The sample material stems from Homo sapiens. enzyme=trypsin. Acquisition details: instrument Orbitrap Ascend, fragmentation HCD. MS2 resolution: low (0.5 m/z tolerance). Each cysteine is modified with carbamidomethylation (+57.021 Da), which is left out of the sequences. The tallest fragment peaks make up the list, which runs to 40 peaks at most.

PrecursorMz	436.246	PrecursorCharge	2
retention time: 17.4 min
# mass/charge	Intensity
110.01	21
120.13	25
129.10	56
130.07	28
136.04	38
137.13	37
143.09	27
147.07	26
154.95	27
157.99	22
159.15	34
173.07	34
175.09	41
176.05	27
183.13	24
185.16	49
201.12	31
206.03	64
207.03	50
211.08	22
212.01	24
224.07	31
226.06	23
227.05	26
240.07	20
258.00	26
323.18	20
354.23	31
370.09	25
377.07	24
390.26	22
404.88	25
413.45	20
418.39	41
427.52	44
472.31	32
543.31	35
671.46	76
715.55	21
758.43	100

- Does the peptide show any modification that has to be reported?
  Yes. Mods: a heavy SILAC label on R9.

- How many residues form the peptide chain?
  Residue count: 9.

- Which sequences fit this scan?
  LSGAAVSTR[+10.0083] (confident, 99%)

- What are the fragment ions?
  173.07	a2
183.13	b2-H2O
185.16	y1
201.12	b2
240.07	b3-H2O
427.52	p-H2O²⁺
472.31	y4
543.31	y5
671.46	y7
758.43	y8

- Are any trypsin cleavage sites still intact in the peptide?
  None.

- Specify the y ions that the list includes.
  y1, y4, y5, y7 and y8.